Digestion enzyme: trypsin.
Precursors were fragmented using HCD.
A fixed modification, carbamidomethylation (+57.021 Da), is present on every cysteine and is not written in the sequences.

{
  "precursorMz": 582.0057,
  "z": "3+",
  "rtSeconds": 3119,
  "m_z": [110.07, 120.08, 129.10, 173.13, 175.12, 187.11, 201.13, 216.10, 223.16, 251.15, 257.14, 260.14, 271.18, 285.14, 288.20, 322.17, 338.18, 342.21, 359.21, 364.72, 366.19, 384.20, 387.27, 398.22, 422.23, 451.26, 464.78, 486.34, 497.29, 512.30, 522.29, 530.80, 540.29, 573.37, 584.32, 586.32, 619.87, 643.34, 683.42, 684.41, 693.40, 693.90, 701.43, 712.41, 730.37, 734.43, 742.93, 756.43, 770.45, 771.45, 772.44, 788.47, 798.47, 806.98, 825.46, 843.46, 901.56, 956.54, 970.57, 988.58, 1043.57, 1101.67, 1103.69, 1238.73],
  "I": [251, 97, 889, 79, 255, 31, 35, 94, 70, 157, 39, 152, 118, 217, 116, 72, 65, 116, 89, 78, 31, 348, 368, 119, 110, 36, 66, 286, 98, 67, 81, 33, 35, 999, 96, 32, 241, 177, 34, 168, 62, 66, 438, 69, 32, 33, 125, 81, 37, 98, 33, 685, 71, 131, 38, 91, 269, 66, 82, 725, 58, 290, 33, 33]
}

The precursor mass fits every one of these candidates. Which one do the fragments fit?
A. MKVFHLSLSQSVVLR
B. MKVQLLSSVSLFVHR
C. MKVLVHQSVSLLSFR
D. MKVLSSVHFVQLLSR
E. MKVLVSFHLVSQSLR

Choice A (MKVFHLSLSQSVVLR). Matches (b and y ions) = 26 for A, 6 for B, 6 for C, 6 for D and 7 for E.

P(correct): 99%
Matched peaks:
573.37  y5
988.58  y9
788.47  y7
701.43  y6
387.27  y3
384.20  int. VFH
1101.67  y10
486.34  y4
901.56  y8
175.12  y1
110.07  H immonium
619.87  y11 2+
285.14  int. FH
643.34  b5
684.41  y6-NH3
251.15  int. HL
260.14  b2
806.98  y14 2+
742.93  y13 2+
398.22  int. FHL
271.18  y2-NH3
288.20  y2
342.21  y6-H2O 2+
422.23  b7 2+
497.29  int. VFHL
771.45  y7-NH3
120.08  F immonium
216.10  int. SQ
843.46  b7
359.21  b3
970.57  y9-H2O
756.43  b6
522.29  b9 2+
173.13  int. LS-CO
322.17  b5 2+
798.47  y14-NH3 2+
223.16  int. HL-CO
512.30  int. KVFH
693.90  y12 2+ isotope
956.54  b8
338.18  int. HLS
693.40  y12 2+
1043.57  b9
257.14  int. FH-CO
770.45  y7-H2O
201.13  int. LS
683.42  y6-H2O
1238.73  y11
586.32  b10 2+
187.11  int. SV